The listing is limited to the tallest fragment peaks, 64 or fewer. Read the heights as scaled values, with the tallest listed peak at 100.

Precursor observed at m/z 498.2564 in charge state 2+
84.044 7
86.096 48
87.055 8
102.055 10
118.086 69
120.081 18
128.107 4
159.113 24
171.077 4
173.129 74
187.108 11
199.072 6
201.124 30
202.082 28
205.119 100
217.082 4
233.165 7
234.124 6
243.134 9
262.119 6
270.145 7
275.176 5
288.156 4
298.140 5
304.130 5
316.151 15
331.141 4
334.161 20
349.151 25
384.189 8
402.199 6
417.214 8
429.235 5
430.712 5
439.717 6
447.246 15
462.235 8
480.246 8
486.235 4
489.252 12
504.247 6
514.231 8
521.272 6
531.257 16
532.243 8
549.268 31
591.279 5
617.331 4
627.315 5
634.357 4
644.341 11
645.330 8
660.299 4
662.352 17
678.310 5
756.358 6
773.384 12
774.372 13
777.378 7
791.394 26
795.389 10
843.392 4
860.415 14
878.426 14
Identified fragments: y1 = 118.086, y2 = 205.119, y3 = 334.161, y4 = 447.246, y7 = 795.389, b2 = 201.124, b3 = 288.156, b4 = 402.199, b5 = 549.268, b6 = 662.352, b7 = 791.394, b8 = 878.426, y2-H2O = 187.108, y3-H2O = 316.151, y4-H2O = 429.235, y7-H2O = 777.378, b3-H2O = 270.145, b4-H2O = 384.189, b5-H2O = 531.257, b5-NH3 = 532.243, b6-H2O = 644.341, b6-NH3 = 645.330, b7-H2O = 773.384, b7-NH3 = 774.372, b8-H2O = 860.415, a2 = 173.129, a5 = 521.272, a6 = 634.357, precursor-H2O++ = 489.252, ES-H2O internal = 199.072, SN internal = 202.082, ES internal = 217.082, NF-CO internal = 234.124, IE internal = 243.134, NF internal = 262.119, SNF-H2O internal = 331.141, SNF internal = 349.151, LSNF internal = 462.235, NFIE internal = 504.247, E-H2O immonium = 84.044, L/I immonium = 86.096, N immonium = 87.055, E immonium = 102.055, F immonium = 120.081
Peptide candidates:
1. SLSNFIESV, 99%
Molecular formula: C44H70N10O16 | Theoretical neutral mass: 994.4971 Da | Precursor error: +1.1 ppm | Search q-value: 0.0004 | Protein match: RNA-binding protein 12B (RBM12B, Q8IXT5) | Organism: Homo sapiens | Neutral mass: 994.498 Da

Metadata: The sample was obtained from Homo sapiens. Sample conditions: run type: fraction series; strain: SK-N-MC expressing HLA-A*02:01; material: cells; health: Ewing sarcoma; treatment: interferon gamma; dose: 100 IU/mL; time: 24 h; extract: HLA class I peptides (bb7.2 immunoprecipitation); fraction: 10. A protease was not used on the sample before the peptides were measured. Run on Orbitrap Fusion, fragmented with HCD.